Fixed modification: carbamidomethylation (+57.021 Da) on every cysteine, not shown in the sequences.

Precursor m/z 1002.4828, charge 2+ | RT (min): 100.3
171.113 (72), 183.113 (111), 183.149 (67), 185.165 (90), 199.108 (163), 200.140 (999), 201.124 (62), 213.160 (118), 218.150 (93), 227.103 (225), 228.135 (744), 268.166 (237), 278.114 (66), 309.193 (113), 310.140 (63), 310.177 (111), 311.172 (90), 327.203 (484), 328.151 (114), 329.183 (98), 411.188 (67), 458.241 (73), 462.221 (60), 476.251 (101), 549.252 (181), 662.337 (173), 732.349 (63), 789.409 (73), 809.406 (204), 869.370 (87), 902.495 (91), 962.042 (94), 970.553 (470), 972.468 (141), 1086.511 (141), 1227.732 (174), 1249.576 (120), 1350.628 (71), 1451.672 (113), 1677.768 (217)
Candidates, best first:
  NLVPETTYNYFLSDEAK - 99%
PTMs: none
Chemical formula: C91H134N20O31
Theoretical neutral mass: 2002.9524 Da
Error: -0.7 ppm
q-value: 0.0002
Organism: Fusobacterium nucleatum
Explained peaks: LV-CO internal 185.165, PE-CO internal 199.108, a(2) 200.140, y(2)-NH3 201.124, LV internal 213.160, y(2) 218.150, PE internal 227.103, b(2) 228.135, YN internal 278.114, b(3)-H2O 309.193, PET-H2O internal 310.140, b(3)-NH3 310.177, b(3) 327.203, PET internal 328.151, y(3)-H2O 329.183, y(4) 462.221, y(5) 549.252, y(6) 662.337, y(7) 809.406, y(8) 972.468, y(9) 1086.511, y(10) 1249.576, y(11) 1350.628, y(12) 1451.672, y(14) 1677.768

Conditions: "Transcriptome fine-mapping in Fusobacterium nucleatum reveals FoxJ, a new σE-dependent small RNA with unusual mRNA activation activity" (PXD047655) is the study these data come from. Species sampled: Fusobacterium nucleatum subsp. nucleatum ATCC 23726. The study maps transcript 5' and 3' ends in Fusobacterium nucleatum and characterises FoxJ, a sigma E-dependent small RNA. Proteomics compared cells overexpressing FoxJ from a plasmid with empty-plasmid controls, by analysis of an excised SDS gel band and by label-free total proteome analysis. Experimental condition: strain: ATCC 23726; material: cells; genome: NZ_CP028109.1. Proteins were subjected to digestion with trypsin. Mass spectrometer Orbitrap Fusion, fragmentation HCD.